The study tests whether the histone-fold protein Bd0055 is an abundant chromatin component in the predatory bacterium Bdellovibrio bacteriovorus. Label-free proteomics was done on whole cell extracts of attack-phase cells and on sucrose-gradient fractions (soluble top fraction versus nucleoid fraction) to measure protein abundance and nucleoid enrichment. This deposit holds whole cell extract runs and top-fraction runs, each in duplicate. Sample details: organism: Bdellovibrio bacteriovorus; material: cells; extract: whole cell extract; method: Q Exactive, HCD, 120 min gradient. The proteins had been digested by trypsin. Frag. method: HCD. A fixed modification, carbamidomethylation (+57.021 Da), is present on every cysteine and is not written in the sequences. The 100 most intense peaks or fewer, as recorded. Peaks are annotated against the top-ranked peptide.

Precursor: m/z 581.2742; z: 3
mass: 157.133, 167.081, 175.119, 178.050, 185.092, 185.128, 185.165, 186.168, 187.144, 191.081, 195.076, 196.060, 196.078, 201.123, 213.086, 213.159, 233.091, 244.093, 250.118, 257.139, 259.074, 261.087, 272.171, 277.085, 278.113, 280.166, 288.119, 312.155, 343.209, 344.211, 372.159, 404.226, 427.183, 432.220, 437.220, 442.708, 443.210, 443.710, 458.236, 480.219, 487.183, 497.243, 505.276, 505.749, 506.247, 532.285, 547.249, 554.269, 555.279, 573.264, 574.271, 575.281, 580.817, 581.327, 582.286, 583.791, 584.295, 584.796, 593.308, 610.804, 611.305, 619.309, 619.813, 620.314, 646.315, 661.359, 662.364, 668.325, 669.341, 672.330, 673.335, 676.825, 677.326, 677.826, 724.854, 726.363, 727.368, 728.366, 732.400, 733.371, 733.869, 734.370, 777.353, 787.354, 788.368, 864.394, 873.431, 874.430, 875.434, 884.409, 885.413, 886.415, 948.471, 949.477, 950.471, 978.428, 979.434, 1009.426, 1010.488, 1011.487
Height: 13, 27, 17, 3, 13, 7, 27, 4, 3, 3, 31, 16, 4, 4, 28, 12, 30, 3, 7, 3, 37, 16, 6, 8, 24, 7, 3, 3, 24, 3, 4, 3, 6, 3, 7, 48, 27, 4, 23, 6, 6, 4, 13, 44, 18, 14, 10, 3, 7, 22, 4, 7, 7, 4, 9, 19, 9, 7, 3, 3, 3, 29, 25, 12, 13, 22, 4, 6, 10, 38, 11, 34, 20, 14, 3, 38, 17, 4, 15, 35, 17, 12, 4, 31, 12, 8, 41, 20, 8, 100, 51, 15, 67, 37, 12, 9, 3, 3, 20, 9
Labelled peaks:
y1	175.12
y3	404.23
y4	532.29
y5	669.34
y6	726.36
y7	873.43
y7++	437.22
y8	1010.49
y8++	505.75
y9++	555.28
y10++	583.79
y11++	619.31
y12++	676.83
y13++	733.37
b2	277.09
y11-NH3++	610.80
y13-NH3++	724.85
b2-CH4SO	213.09
b2-H2O	259.07
b3-H2O	372.16
b4-H2O	487.18
b7-CH4SO	668.33
int. DAG	244.09
y8++ isotope	506.25
y10++ isotope	584.30
y10++ 2nd isotope	584.80
y11-NH3++ isotope	611.31
y11++ isotope	619.81
y11++ 2nd isotope	620.31
y12++ isotope	677.33
y12++ 2nd isotope	677.83
y6 isotope	727.37
y6 2nd isotope	728.37
y13++ isotope	733.87
y13++ 2nd isotope	734.37
y7 isotope	874.43
y7 2nd isotope	875.43
y8 isotope	1011.49
Shortlist:
1. EM[Oxidation]LDAGVHFGHQTQR 0.99
Mods: oxidation on M2
Chemical formula: C73H112N24O24S
Calculated mass: 1740.8002 Da
Precursor error: +0.3 ppm
Intensity explained: 39%
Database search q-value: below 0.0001
Order taken from the database: E1-M2, T13-Q14
Probably mixed in: YNPDVDDAPR (2+), giving y2 272.17, b2 278.11, y3 343.21, y4 458.24, y5 573.26, y6 672.33, y7 787.35, y8 884.41